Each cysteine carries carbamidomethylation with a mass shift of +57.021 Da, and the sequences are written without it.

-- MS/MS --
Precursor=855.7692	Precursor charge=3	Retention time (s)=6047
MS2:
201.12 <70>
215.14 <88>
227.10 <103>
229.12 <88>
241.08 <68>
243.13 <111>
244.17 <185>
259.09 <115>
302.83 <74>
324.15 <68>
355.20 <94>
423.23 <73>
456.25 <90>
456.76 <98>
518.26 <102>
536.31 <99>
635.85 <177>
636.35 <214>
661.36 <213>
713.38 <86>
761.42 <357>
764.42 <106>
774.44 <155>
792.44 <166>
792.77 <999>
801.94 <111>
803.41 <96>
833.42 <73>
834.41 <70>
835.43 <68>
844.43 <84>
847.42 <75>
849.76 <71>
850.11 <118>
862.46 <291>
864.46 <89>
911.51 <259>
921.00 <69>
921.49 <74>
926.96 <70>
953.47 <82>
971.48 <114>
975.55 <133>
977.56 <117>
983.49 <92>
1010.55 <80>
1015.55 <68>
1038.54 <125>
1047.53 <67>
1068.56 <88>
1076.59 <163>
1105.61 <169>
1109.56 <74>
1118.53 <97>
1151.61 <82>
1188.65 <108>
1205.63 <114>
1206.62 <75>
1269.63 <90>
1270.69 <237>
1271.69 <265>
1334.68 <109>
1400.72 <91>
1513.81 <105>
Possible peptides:
- (+42.01)-TDVNKIEEFLEETLTPEKYPK (prob. 0.85)
Calculated monoisotopic mass: 2564.2898 Da; Error: -1.6 ppm; Explained intensity: 30%; Backbone bonds with an ion: 12 of 20; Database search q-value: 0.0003; From protein: Chloride intracellular channel protein 5 (Clic5, Q8BXK9); Location: 83-103; Residues the ladder does not order: T1-D2, V3-N4, E7-F9, P16-Y19, P20-K21
Peaks accounted for: 241.08 -> b2-H2O; 244.17 -> y2; 259.09 -> b2; 355.20 -> PEK internal; 423.23 -> y7-NH3^2; 518.26 -> PEKY internal; 713.38 -> b6; 761.42 -> y6; 849.76 -> parent-H2O^3; 862.46 -> y7; 926.96 -> y15^2; 953.47 -> b8-H2O; 975.55 -> y8; 983.49 -> y16^2; 1038.54 -> y17-H2O^2; 1047.53 -> y17^2; 1076.59 -> y9; 1118.53 -> b9; 1205.63 -> y10; 1334.68 -> y11

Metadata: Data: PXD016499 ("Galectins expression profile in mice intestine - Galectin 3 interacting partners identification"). Sample species: Mus musculus. Sample conditions: strain: C57BL/6; material: jejunum enterocytes. For digestion, trypsin was used. Fragmentation technique: HCD.